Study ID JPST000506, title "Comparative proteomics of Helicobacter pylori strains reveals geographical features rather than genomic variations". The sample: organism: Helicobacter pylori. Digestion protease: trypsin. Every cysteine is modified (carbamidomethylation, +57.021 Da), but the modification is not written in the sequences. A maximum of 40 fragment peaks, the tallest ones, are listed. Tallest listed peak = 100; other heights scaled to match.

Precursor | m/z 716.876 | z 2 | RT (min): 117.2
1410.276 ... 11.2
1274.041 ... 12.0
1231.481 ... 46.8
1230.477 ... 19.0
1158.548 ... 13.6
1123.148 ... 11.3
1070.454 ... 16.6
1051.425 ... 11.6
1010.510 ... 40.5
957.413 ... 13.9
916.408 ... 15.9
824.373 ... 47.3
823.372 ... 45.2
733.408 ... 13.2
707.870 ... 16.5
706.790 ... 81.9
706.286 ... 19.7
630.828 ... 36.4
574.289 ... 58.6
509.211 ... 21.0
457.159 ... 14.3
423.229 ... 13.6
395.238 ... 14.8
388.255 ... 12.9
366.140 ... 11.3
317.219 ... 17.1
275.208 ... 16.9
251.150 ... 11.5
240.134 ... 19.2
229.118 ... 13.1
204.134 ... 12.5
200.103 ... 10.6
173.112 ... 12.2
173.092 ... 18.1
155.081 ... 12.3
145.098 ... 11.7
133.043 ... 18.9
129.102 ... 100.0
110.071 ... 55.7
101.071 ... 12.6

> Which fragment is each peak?
y2 +KK at 275.208, y6 at 733.408, y8 +NY at 1010.510, y9^2 +H at 574.289, y10^2 +L at 630.828, b2 +AT at 173.092, b4 +LH at 423.229, b8 at 916.408, b10 +IE at 1158.548, y1-H2O at 129.102, b2-H2O at 155.081, a2 at 145.098, a4 at 395.238, precursor-H2O^2 at 707.870, Imm-H at 110.071

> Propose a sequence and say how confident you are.
* ATLHNYSEIEKK, probability 0.99

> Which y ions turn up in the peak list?
y2, y6, y8, y9 and y10.

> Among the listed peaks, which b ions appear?
b2, b4, b8 and b10.

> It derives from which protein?
DNA ligase (ligA, O25336, Helicobacter pylori), residues 348 to 359.